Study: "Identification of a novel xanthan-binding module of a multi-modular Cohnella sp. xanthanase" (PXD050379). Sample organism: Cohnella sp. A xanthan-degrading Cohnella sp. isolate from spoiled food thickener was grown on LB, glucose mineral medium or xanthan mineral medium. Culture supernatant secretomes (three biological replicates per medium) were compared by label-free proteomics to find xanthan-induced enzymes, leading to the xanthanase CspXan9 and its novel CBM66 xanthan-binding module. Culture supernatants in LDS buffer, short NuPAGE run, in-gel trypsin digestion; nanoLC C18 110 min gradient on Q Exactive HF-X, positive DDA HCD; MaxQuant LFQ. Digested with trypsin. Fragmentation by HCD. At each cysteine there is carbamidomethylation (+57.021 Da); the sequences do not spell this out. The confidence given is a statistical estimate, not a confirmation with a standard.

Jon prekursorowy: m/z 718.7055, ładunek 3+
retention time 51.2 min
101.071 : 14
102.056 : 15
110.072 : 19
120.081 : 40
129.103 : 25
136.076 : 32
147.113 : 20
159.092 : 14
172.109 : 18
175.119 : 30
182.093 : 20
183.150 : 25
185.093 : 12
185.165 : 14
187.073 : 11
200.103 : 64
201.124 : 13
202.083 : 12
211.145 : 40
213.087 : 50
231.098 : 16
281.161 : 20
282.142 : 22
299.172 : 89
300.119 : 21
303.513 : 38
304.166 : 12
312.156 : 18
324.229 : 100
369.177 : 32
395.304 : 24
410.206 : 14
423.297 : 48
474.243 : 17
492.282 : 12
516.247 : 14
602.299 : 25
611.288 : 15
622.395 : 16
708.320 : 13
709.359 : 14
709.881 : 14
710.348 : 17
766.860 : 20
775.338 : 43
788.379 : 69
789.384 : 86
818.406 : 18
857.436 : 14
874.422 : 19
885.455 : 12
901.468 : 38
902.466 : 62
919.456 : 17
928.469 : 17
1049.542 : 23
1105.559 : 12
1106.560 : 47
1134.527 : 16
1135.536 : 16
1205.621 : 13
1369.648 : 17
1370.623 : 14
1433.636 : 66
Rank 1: QAVPLLVPDSPYVGTGM[Oxidation]EHK
ID confidence: 0.90
Modifications: oxidation on M17; Molecular formula: C96H152N24O30S; Bond coverage: 8 of 19; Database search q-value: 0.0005; Protein match: DNA-directed RNA polymerase subunit beta (rpoB, A0ABT6T956); Location: 646-665; Neutral mass: 2153.095 Da; Residues whose order the peaks leave open: Q1-A2, P4-L6, P8-D9, P11-V13, G14-H19
Explained peaks: 101.071 = a1, 102.056 = imm E, 110.072 = imm H, 129.103 = y1-H2O, 136.076 = imm Y, 147.113 = y1, 172.109 = a2, 182.093 = b2-H2O, 200.103 = b2, 281.161 = b3-H2O, 282.142 = b3-NH3, 299.172 = b3, 300.119 = internal PDS, 312.156 = internal VPD, 324.229 = internal PLL, 423.297 = internal VPLL, 492.282 = b5-NH3, 611.288 = y11++, 622.395 = b6, 708.320 = y13-H2O++, 766.860 = y14++, 775.338 = y7, 919.456 = y17-H2O++, 928.469 = y17++, 1134.527 = y10, 1135.536 = y10 13C, 1369.648 = y13-CH4SO, 1433.636 = y13
Probably co-isolated: ETVGFIWQNNAR, 2+, precursor 717.86. Ions: 175.119 = y1, 231.098 = b2, 474.243 = y4, 602.299 = y5, 788.379 = y6, 901.468 = y7, 1105.559 = y9